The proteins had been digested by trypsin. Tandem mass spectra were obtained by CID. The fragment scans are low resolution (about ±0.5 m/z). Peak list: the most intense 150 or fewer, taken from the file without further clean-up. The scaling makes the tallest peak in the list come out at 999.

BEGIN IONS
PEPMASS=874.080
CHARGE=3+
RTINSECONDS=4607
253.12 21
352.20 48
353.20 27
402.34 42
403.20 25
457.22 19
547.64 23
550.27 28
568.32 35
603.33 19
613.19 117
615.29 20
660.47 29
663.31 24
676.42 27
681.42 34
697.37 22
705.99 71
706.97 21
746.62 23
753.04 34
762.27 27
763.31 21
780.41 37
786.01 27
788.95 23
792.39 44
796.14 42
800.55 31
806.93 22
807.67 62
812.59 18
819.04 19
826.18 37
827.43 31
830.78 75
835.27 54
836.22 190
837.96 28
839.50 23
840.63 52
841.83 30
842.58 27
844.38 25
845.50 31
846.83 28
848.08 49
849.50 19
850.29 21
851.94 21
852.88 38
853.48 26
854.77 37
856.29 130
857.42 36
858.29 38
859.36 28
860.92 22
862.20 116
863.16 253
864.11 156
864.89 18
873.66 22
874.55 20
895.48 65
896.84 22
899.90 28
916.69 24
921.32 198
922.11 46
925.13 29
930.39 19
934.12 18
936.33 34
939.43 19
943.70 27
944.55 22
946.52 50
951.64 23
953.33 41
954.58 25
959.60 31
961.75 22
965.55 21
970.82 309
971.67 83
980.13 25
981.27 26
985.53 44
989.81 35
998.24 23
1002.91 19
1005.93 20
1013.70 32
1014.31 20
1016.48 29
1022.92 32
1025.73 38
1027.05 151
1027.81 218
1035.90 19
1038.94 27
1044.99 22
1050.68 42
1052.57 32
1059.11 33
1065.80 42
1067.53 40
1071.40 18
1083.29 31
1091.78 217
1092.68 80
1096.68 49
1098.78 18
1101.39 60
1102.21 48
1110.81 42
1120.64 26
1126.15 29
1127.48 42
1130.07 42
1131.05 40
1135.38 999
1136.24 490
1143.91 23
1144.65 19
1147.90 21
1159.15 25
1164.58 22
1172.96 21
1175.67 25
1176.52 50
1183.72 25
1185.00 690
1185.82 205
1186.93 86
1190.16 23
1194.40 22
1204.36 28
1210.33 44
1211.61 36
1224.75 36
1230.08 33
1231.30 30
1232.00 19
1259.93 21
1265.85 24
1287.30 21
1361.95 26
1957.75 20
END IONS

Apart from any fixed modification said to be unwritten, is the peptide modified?
No, none to report.

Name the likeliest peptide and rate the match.
DHVSEIVDISDADRDAFFADINR
Chance of being right: 99%

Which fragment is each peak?
b2 253.12
b3 352.20
y3 402.34
b5-H2O 550.27
b5 568.32
y10++ 613.19
b6-H2O 663.31
b6 681.42
y12++ 705.99
b7 780.41
y14++ 806.93
y22+++ 836.22
y15++ 863.16
b8 895.48
y16++ 921.32
y17++ 970.82
y18++ 1027.05
y19++ 1091.78
y20++ 1135.38
y21++ 1185.00
y10 1224.75

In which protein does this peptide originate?
Diadenosine tetraphosphate (Ap4A) hydrolase (SAMN02745229_03994, A0A1M6FZ91, Butyrivibrio fibrisolvens), residues 52 to 74.

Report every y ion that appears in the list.
y3, y10, y12, y14, y15, y16, y17, y18, y19, y20, y21 and y22.

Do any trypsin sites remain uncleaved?
1, after R14.